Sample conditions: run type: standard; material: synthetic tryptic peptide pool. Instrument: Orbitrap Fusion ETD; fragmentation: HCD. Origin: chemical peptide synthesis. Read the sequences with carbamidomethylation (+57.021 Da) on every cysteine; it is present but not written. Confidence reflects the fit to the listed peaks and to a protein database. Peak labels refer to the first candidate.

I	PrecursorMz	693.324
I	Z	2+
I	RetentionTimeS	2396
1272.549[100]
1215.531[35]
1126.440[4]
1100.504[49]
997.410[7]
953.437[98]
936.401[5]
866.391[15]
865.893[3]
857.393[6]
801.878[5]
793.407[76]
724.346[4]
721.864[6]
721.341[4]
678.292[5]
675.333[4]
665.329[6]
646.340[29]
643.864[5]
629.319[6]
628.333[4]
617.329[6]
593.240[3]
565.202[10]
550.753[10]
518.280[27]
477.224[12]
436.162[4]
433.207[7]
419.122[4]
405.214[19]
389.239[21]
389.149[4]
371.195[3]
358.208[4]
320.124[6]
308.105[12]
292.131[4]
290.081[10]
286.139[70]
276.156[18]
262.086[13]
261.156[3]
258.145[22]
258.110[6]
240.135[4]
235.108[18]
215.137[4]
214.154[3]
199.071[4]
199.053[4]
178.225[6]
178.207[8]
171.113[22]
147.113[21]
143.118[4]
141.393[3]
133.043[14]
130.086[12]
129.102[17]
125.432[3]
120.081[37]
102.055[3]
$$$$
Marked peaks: imm(E) at 102.055 | imm(F) at 120.081 | y1-H2O at 129.102 | y1-NH3 at 130.086 | imm(C(cam)) at 133.043 | a2 at 143.118 | y1 at 147.113 | b2 at 171.113 | internal-QE at 258.110 | a3 at 258.145 | y2 at 276.156 | b3 at 286.139 | internal-FC at 308.105 | internal-GDF at 320.124 | internal-QEI at 371.195 | y3 at 389.239 | a4 at 405.214 | b4 at 433.207 | internal-CFQ at 436.162 | y7++ at 477.224 | y4 at 518.280 | y8++ at 550.753 | internal-CFQE at 565.202 | b5 at 593.240 | y5-H2O at 628.333 | y5-NH3 at 629.319 | y5 at 646.340 | y6 at 793.407 | y7-NH3 at 936.401 | y7 at 953.437 | b8 at 997.410 | y8 at 1100.504 | y9 at 1215.531 | y10 at 1272.549
Top hit: IGDFCFQEIEK
Estimated confidence: confident
Modified residues: only the fixed ones | Calculated monoisotopic mass: 1384.6333 Da | Bonds covered: 10 of 10 | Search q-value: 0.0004 | Observed mass: 1384.633 Da | Residues whose order the peaks leave open: none